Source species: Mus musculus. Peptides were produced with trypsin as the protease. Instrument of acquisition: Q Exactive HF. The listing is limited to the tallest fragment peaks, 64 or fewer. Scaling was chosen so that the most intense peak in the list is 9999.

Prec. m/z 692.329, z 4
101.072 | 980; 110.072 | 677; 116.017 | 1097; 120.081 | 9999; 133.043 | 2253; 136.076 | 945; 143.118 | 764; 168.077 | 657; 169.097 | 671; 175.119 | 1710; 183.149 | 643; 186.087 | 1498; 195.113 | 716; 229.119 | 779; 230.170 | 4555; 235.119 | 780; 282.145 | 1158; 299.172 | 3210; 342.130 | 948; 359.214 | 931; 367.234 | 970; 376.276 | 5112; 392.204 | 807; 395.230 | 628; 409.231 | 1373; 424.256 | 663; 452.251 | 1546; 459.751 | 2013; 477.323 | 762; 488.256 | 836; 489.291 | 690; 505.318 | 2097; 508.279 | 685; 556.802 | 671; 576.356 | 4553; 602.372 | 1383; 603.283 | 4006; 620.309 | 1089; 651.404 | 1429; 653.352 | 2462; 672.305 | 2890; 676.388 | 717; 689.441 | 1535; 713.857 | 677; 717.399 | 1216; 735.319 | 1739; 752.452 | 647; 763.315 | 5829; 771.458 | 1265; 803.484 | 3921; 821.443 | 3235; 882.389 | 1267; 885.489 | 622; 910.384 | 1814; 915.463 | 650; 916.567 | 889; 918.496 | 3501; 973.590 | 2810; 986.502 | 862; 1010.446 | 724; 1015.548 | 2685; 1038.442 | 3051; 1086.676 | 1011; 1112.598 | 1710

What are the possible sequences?
1. (+229.16)-EEDC(+57.02)FQILDDC(+57.02)PPPPAPFPHR (confidence 99%)

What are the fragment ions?
101.072 [Imm-Q]; 110.072 [Imm-H]; 120.081 [Imm-F]; 133.043 [Imm-C(cam)]; 169.097 [PA internal]; 175.119 [y1]; 195.113 [PP internal]; 229.119 [LD internal]; 230.170 [tag ion]; 235.119 [PH internal]; 359.214 [b1]; 392.204 [y3-NH3]; 409.231 [y3]; 459.751 [y8++]; 488.256 [b2]; 508.279 [y9++]; 556.802 [y10++]; 603.283 [b3]; 653.352 [y5]; 735.319 [a4]; 763.315 [b4]; 821.443 [y7]; 882.389 [a5]; 910.384 [b5]; 918.496 [y8]; 1010.446 [a6]; 1015.548 [y9]; 1038.442 [b6]; 1112.598 [y10]